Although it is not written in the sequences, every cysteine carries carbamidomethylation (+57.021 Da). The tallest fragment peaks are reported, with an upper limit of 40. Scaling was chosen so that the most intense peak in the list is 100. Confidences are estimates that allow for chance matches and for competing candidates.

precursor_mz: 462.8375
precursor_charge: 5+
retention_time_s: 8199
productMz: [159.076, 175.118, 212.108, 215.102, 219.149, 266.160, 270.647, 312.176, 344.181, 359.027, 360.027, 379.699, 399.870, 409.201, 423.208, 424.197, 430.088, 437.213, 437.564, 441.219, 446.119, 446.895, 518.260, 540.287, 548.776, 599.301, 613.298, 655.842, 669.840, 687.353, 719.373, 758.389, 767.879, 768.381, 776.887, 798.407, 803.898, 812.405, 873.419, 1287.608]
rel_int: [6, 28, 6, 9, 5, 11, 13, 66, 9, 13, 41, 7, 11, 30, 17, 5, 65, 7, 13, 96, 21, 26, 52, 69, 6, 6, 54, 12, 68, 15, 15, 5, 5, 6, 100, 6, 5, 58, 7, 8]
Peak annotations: y1 = 175.118; y3-H2O²⁺ = 212.108; internal VD = 215.102; b2 = 266.160; y4²⁺ = 270.647; y2 = 312.176; y5²⁺ = 344.181; y6²⁺ = 379.699; b9³⁺ = 409.201; y3-H2O = 423.208; y3-NH3 = 424.197; y7²⁺ = 437.213; y3 = 441.219; b10³⁺ = 446.895; b12³⁺ = 518.260; y4 = 540.287; b8²⁺ = 548.776; y10-NH3²⁺ = 599.301; b9²⁺ = 613.298; b10²⁺ = 669.840; y5 = 687.353; b11²⁺ = 719.373; y6 = 758.389; b12-H2O²⁺ = 767.879; b12-H2O²⁺ isotope = 768.381; b12²⁺ = 776.887; b13-NH3²⁺ = 803.898; y7 = 873.419
Rank 1: HKLCCLRQELVDAFVEHR
ID confidence: very strong, 99%
Alternative assignments: n/a
Formula: C99H160N32O28S2
Monoisotopic mass: 2309.1521 Da
Precursor mass error: -0.4 ppm
Cleavages seen: 11 of 17
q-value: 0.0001

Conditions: Species in the dataset: Homo sapiens and Mus musculus. Cleaved with trypsin. Tandem mass spectra were obtained on Q Exactive.